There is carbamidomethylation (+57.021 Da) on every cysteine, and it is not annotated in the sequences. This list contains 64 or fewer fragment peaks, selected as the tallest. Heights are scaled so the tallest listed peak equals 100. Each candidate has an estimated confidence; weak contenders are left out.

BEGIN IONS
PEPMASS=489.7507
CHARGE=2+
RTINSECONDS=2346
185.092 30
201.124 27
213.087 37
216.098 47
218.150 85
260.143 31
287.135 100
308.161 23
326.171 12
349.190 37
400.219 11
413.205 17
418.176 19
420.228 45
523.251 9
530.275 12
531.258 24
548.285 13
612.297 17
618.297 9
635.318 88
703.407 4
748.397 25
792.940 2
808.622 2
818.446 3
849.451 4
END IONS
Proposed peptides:
1. ETISQAMKA (prob. 99%)
Modifications: none
Molecular formula: C40H71N11O15S
Monoisotopic mass: 977.4852 Da
Bonds covered: 7 of 8
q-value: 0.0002
Termini: one end was not made by the enzyme
Matched peaks: y_2-NH3 = 201.12, b_2-H2O = 213.09, SQ internal = 216.10, y_2 = 218.15, MK internal = 260.14, SQA internal = 287.14, b_3-H2O = 326.17, y_3 = 349.19, ISQA internal = 400.22, b_4-H2O = 413.21, SQAM internal = 418.18, y_4 = 420.23, y_5-NH3 = 531.26, y_5 = 548.29, b_6-H2O = 612.30, y_6-NH3 = 618.30, y_6 = 635.32, y_7 = 748.40, y_8 = 849.45

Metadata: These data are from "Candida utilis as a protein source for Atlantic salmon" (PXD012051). Sample origin: Salmo salar. Sample conditions: material: blood plasma. Digestion: trypsin. Source instrument: Q Exactive.